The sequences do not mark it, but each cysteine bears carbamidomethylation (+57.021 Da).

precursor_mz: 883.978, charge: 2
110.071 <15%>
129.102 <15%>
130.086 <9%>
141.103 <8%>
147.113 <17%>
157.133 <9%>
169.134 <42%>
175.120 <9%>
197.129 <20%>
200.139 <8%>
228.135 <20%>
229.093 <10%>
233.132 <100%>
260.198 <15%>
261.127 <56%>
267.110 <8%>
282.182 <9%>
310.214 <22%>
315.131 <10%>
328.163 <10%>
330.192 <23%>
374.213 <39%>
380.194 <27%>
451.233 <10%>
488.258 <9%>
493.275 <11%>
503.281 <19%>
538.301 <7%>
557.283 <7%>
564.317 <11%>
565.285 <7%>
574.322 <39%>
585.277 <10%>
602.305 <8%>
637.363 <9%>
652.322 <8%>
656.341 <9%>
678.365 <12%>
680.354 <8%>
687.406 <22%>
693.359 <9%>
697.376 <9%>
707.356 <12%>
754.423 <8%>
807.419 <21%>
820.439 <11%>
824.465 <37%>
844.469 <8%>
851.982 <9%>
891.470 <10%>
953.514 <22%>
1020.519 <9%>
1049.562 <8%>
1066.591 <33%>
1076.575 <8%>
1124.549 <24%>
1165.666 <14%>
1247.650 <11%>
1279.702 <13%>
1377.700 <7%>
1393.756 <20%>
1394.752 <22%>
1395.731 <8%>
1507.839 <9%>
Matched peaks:
m/z 147.11: y1
m/z 260.20: y2
m/z 503.28: y4
m/z 574.32: y5
m/z 687.41: y6
m/z 824.47: y7
m/z 953.51: y8
m/z 1066.59: y9
m/z 1165.67: y10
m/z 1279.70: y11
m/z 1393.76: y12
m/z 697.38: y12 2+
m/z 261.13: b2
m/z 374.21: b3
m/z 488.26: b4
m/z 602.31: b5
m/z 129.10: y1-H2O
m/z 130.09: y1-NH3
m/z 1049.56: y9-NH3
m/z 197.13: b2-CH4SO
m/z 310.21: b3-CH4SO
m/z 538.30: b5-CH4SO
m/z 585.28: b5-NH3
m/z 1247.65: b11-NH3
m/z 233.13: a2
m/z 851.98: precursor-CH4SO 2+
m/z 200.14: int(LN-CO)
m/z 228.14: int(LN)
m/z 229.09: int(NN)
m/z 267.11: int(EH)
m/z 315.13: int(AEN)
m/z 328.16: int(NNV)
m/z 380.19: int(LEH)
m/z 451.23: int(EHLA)
m/z 493.28: int(LEHL)
m/z 110.07: imm(H)
m/z 1394.75: y12 isotope
First choice: M(ox)LLNNVLEHLAENLK, probability 0.99
Modified residues: oxidation on M1
Formula: C77H131N21O24S
Theoretical neutral mass: 1765.9397 Da
Share of listed intensity explained: 70%
Bond coverage: 12 of 14
Protein's organism: Mycobacterium tuberculosis
Neutral mass: 1765.941 Da
Order taken from the database: M1-L2, E12-N13

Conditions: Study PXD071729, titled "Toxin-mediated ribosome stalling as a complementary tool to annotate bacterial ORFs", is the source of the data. The sample originates from Mycobacterium tuberculosis H37Rv. The digesting enzyme was trypsin. The mass spectrometer was Orbitrap Eclipse.